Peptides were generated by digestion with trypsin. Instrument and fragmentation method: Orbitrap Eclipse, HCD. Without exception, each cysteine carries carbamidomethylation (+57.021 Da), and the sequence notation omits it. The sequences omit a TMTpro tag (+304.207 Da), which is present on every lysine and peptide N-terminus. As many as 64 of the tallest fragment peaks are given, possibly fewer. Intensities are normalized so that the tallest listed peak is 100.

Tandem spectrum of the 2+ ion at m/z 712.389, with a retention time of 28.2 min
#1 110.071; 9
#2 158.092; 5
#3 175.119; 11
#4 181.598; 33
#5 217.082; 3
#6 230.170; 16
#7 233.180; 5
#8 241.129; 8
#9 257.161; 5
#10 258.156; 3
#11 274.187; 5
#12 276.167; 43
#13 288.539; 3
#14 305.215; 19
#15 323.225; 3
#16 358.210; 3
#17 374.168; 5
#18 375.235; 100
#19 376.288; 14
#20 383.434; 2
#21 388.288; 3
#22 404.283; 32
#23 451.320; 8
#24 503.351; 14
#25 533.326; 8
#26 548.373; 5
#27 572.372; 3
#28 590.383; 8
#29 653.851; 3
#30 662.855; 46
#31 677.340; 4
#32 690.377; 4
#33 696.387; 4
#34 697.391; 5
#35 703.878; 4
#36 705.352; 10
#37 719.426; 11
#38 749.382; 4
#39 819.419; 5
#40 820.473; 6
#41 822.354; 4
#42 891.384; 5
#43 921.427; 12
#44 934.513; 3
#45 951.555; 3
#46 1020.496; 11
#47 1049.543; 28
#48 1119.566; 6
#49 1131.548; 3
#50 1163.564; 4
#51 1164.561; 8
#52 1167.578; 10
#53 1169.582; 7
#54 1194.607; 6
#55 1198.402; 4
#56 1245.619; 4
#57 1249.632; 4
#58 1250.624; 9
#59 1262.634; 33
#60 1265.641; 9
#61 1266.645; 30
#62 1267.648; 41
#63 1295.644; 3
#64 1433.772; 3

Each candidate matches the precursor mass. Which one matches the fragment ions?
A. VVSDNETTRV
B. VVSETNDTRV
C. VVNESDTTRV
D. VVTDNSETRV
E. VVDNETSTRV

B, i.e. VVSETNDTRV. Matched b and y ions stand at 9 for A, 13 for B, 8 for C, 10 for D and 8 for E.

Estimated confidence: very strong
Ions assigned:
y_2-17	257.161
y_2	274.187
intact tag	305.215
y_3-17	358.210
y_3	375.235
a_1	376.288
b_1	404.283
b_2	503.351
b_3-18	572.372
b_3	590.383
b_9(2+)	653.851
precursor-17(2+)	703.878
y_6	705.352
b_4	719.426
b_5	820.473
y_8	921.427
b_6	934.513
y_9	1020.496
b_7	1049.543